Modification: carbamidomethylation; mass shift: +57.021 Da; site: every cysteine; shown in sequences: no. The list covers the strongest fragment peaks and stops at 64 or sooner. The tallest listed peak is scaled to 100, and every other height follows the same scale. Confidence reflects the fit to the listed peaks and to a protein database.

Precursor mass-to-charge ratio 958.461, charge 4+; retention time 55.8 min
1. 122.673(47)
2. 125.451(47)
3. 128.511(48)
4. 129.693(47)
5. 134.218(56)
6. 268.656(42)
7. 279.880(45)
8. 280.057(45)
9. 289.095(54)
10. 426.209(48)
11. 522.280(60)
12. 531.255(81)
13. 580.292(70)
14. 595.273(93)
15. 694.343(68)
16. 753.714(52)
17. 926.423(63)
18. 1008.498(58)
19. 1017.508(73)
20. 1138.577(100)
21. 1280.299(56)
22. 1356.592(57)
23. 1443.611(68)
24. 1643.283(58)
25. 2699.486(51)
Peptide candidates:
* HRLN[+0.9840]STGMYVANTKPGGFTIEISNNNSTMVMTGMR (outside chance)
* HRLNSTGMYVAN[+0.9840]TKPGGFTIEISNNNSTMVMTGMR (outside chance)
* HRLNSTGMYVANTKPGGFTIEISN[+0.9840]NNSTMVMTGMR (outside chance)
Positional isomers that this scan does not fully resolve.
Measured neutral mass: 3829.815 Da
Peak labels (best match): b4 at 522.280 | b9++ at 531.255 | y5 at 595.273 | y6 at 694.343 | y8 at 926.423 | b19-H2O++ at 1008.498 | b19++ at 1017.508 | b21++ at 1138.577

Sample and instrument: The digest was prepared with trypsin. Peptides were fragmented with HCD and the spectra were recorded on Orbitrap Exploris 480.